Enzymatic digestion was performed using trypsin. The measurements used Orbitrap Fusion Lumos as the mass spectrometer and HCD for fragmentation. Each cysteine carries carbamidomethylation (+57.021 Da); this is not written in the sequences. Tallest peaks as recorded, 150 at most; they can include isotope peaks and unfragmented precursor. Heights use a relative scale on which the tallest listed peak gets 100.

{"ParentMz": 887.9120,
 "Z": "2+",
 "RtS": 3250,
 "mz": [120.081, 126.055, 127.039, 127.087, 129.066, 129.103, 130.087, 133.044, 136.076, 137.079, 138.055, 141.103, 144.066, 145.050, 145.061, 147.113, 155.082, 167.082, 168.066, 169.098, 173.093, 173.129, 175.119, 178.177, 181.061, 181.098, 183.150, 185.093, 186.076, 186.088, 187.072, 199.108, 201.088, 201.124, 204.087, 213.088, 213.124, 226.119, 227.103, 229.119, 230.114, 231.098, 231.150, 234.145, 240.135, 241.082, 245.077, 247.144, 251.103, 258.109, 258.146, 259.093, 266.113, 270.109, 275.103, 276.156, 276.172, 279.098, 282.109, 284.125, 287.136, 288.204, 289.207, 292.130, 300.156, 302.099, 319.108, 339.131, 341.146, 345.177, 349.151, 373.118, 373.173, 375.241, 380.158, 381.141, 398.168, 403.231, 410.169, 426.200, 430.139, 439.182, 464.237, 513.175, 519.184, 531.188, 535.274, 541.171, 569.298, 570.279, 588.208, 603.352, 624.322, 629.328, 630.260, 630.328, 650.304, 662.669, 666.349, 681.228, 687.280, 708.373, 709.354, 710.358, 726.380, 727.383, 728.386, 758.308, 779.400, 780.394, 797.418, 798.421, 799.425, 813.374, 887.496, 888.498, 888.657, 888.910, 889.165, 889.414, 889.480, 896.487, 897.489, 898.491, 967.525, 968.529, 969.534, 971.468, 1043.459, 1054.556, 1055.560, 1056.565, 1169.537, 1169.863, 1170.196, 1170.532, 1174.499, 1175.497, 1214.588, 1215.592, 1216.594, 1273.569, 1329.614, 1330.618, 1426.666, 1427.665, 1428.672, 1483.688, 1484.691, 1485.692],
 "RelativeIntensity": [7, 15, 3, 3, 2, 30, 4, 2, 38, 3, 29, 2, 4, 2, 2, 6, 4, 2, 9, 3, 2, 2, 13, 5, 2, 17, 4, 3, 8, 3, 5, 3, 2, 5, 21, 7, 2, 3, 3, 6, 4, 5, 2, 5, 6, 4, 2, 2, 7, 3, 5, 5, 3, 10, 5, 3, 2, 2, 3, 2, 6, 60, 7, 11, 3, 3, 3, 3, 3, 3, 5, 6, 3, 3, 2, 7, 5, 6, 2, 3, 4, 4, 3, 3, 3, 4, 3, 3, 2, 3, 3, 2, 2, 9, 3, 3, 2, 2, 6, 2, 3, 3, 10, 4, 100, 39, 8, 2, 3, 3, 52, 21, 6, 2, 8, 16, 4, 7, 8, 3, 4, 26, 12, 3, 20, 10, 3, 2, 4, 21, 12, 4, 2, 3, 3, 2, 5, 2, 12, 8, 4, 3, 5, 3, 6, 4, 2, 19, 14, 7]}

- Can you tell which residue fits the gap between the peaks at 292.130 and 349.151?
  The match is glycine (G): gap 57.021, residue mass 57.021.

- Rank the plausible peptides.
  1) YQGPDCSAVAPPEDLR (99%)

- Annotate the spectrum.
  127.087  internal-GP-CO
133.044  imm. C(cam)
136.076  imm. Y
137.079  imm. Y iso1
141.103  internal-AP-CO
155.082  internal-GP
169.098  internal-AP
175.119  y1
185.093  internal-PD-CO
186.088  internal-QG
199.108  internal-PE-CO
201.124  internal-DL-CO
213.088  internal-PD
227.103  internal-PE
229.119  internal-DL
240.135  internal-SAV-H2O
245.077  internal-ED
258.146  internal-SAV
270.109  internal-GPD
275.103  b2-NH3
288.204  y2
289.207  y2 iso1
292.130  b2
319.108  internal-CSA
349.151  b3
373.118  internal-PDC
398.168  internal-QGPD
403.231  y3
430.139  internal-GPDC
439.182  internal-PPED
531.188  internal-PDCSA
629.328  y5
630.260  internal-PDCSAV
630.328  y5 iso1
708.373  y6-H2O
709.354  y6-NH3
710.358  y6-NH3 iso1
726.380  y6
727.383  y6 iso1
728.386  y6 iso2
779.400  y7-H2O
780.394  y7-NH3
797.418  y7
798.421  y7 iso1
799.425  y7 iso2
896.487  y8
897.489  y8 iso1
898.491  y8 iso2
967.525  y9
968.529  y9 iso1
969.534  y9 iso2
1054.556  y10
1055.560  y10 iso1
1056.565  y10 iso2
1214.588  y11
1215.592  y11 iso1
1216.594  y11 iso2
1329.614  y12
1330.618  y12 iso1
1426.666  y13
1427.665  y13 iso1
1428.672  y13 iso2
1483.688  y14
1484.691  y14 iso1
1485.692  y14 iso2

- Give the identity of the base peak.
  m/z 726.380 is identified as y6, representing the last 6 residues (PPEDLR), charge 1+.